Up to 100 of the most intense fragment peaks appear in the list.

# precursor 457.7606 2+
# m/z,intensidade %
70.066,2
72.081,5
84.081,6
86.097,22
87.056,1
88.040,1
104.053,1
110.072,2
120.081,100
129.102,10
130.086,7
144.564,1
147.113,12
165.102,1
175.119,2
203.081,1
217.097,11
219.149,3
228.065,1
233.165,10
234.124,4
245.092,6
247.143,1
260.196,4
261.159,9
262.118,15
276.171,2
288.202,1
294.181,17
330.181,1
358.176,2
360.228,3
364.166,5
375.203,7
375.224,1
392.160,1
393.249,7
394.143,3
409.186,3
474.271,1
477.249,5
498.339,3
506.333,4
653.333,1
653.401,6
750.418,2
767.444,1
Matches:
- FNFLVFK: firm, 99%
Precursor mass error: +0.5 ppm; Share of listed intensity explained: 84%; Bonds covered: 6 of 6; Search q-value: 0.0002; From protein: UDP-glucuronosyltransferase (A0A8C4IFW2); Taxon: Dicentrarchus labrax; Neutral mass: 913.507 Da
Annotation: 147.113 = y1+, 294.181 = y2+, 393.249 = y3+, 506.333 = y4+, 653.401 = y5+, 767.444 = y6+, 262.118 = b2+, 409.186 = b3+, 129.102 = y1-H2O+, 130.086 = y1-NH3+, 276.171 = y2-H2O+, 750.418 = y6-NH3+, 245.092 = b2-NH3+, 392.160 = b3-NH3+, 234.124 = a2+, 219.149 = VF-CO internal, 233.165 = FL-CO internal, 247.143 = VF internal, 261.159 = FL internal, 360.228 = FLV internal, 375.203 = NFL internal, 474.271 = NFLV internal, 72.081 = immonium V, 84.081 = immonium K-NH3, 86.097 = immonium L/I, 87.056 = immonium N, 120.081 = immonium F

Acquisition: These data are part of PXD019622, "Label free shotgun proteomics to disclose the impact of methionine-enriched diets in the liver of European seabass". The sample derives from Dicentrarchus labrax. Proteolysis was carried out with trypsin. These spectra were measured on Q Exactive.